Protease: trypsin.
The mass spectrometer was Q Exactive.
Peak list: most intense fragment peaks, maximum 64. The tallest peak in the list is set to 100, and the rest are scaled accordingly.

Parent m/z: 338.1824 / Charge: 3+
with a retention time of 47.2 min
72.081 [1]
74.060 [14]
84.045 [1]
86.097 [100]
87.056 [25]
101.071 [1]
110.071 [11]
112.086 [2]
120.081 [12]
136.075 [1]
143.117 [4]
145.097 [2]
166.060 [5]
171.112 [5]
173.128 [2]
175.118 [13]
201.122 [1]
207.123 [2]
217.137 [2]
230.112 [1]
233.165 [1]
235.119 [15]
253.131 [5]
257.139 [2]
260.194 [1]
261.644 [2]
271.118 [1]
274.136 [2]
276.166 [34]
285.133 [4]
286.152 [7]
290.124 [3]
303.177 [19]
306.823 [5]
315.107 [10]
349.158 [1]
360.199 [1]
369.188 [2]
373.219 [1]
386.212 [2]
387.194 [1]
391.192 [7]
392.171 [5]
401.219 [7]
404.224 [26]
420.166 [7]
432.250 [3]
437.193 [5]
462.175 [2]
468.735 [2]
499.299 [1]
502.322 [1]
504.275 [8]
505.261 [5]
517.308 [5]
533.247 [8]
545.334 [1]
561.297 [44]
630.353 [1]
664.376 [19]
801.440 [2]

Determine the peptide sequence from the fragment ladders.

The precursor ion at m/z 338.1824 carries charge 3+, so its neutral mass is 1011.525 Da.

The y ions, taken from the C-terminus, build up from water plus a proton (19.018):
y1 175.118: +156.100 = R
y2 303.177: +128.059 = Q
y3 404.224: +101.047 = T
y4 517.308: +113.084 = L/I
y5 664.376: +147.068 = F
y6 801.440: +137.064 = H
From the final y ion to the whole peptide (MH+): 211.09 = perhaps N + P (order unknown)

The steps fix <gap 211.09>HFLTQR, where a mass stands for residues that they leave open. Each L may be isoleucine.

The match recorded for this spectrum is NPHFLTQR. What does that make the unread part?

211.09 Da is NP, whose residues add up to 211.096.
The peptide's calculated mass is 1011.525 Da.

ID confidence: secure, 99%
Peak assignments:
- L/I immonium, 86.097
- y3, 404.224
- a1, 87.056
- y5, 664.376
- y2, 303.177
- internal PH, 235.119
- T immonium, 74.060
- y1, 175.118
- F immonium, 120.081
- H immonium, 110.071
- y6++, 401.219
- y2-NH3, 286.152
- y4, 517.308
- internal HF, 285.133
- internal PH-CO, 207.123
- y6, 801.440
- y3-H2O, 386.212
- internal HF-CO, 257.139
- R-NH3 immonium, 112.086
- Q-NH3 immonium, 84.045
- Q immonium, 101.071
- y3-NH3, 387.194
- b3, 349.158
- internal TQ, 230.112
- y4-H2O, 499.299